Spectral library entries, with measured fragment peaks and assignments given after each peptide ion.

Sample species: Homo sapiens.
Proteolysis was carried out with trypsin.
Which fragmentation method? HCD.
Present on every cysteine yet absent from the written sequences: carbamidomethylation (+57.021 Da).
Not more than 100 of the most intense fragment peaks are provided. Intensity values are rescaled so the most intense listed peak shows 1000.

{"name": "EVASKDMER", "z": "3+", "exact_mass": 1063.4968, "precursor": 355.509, "peaks": [[113.072, 23], [129.103, 479], [131.083, 62, "int AS-28"], [138.093, 73], [143.119, 10, "int VA-28"], [155.119, 52], [156.103, 20], [158.094, 11, "y1-17"], [159.078, 57, "int AS"], [171.114, 26, "int VA"], [175.120, 156, "y1"], [183.114, 1000], [198.126, 40, "int SK-18"], [199.109, 19], [201.125, 151, "a2"], [211.109, 77, "b2-18"], [216.136, 113, "int SK"], [226.120, 32], [229.120, 11, "b2"], [268.980, 11], [269.126, 11], [269.163, 11], [284.011, 28], [285.012, 85], [287.136, 20, "y2-17"], [304.164, 101, "y2"], [331.156, 167, "y5-17(2+)"], [339.668, 256, "y5(2+)"], [344.661, 11], [365.666, 25], [374.180, 92, "y6-18(2+)"], [383.185, 541, "y6(2+)"], [388.176, 55], [401.186, 26], [402.202, 45, "int ASKD"], [409.698, 135, "y7-18(2+)"], [418.703, 596, "y7(2+)"], [435.205, 353, "y3"], [532.223, 26, "y4-18"], [533.207, 36, "y4-17"], [550.233, 932, "y4"], [612.309, 40, "b6-18"], [678.328, 203, "y5"], [765.362, 93, "y6"]]}
Confidence: 99%

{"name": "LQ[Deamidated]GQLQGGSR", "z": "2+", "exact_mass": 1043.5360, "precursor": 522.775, "peaks": [[129.102, 17], [145.061, 11, "int GS"], [167.056, 61], [175.119, 25, "y1"], [186.087, 38, "int GQ"], [187.144, 19], [188.763, 12], [199.059, 21], [201.123, 18], [201.711, 14], [215.140, 380, "a2"], [228.470, 15], [238.120, 18], [242.150, 19, "int QL"], [243.134, 476, "b2"], [266.552, 15], [270.185, 14], [271.112, 13], [272.171, 34], [272.969, 68], [297.120, 22], [299.062, 103], [299.171, 22, "int GQL"], [300.062, 106], [300.156, 36, "b3"], [301.059, 225], [303.058, 27], [315.128, 33, "int Q[Deamidated]GQ"], [317.182, 25], [319.172, 33, "y3"], [361.027, 21], [362.027, 25], [370.703, 30], [376.194, 339, "y4"], [386.213, 34], [401.714, 75, "y8(2+)"], [403.027, 29], [403.079, 31], [405.218, 18], [410.207, 23, "b4-18"], [414.223, 98], [417.034, 26], [418.037, 71], [419.034, 31], [428.215, 111, "b4"], [443.226, 24], [462.785, 16], [464.956, 18], [466.233, 119, "y9(2+)"], [466.728, 32], [504.254, 357, "y5"], [504.766, 55], [506.109, 19], [506.251, 79], [513.302, 20, "a5"], [513.769, 106, "parent-18(2+)"], [514.260, 140, "parent-17(2+)"], [515.253, 63], [541.296, 59, "b5"], [586.333, 121], [617.336, 352, "y6"], [669.357, 64, "b6"], [715.369, 31], [745.396, 32, "y7"], [748.450, 25], [785.397, 36, "y8-17"], [802.417, 1000, "y8"], [816.427, 67], [832.255, 23], [931.459, 102, "y9"], [1001.706, 21]]}
Confidence: 99%